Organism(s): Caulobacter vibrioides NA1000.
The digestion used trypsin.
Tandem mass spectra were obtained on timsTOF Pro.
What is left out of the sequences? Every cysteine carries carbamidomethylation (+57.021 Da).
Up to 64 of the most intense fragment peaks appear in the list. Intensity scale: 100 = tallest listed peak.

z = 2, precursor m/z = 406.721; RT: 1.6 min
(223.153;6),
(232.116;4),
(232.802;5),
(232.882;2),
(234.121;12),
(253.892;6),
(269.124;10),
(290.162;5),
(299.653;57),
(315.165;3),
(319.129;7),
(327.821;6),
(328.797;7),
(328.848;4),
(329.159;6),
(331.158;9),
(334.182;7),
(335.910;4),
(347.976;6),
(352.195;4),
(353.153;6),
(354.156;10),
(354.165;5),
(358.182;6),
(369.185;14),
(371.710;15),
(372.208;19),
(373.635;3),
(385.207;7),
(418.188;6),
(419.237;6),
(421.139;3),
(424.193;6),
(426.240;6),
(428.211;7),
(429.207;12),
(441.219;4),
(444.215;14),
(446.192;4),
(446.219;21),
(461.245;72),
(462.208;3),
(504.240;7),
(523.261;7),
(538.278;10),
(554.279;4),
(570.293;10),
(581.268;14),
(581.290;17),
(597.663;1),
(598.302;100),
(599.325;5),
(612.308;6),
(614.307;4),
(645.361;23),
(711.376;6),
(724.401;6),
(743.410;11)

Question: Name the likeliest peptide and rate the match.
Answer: TLHNTAR
Confidence in the match: 85%
Also possible: none of these [15%]

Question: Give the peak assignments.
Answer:
mz,ion
598.302,y(5)
461.245,y(4)
299.653,y(5)++
444.215,y(4)-NH3
581.268,y(5)-NH3
334.182,b(3)-H2O
711.376,y(6)
353.153,int(HNT)
424.193,int(HNTA)
352.195,b(3)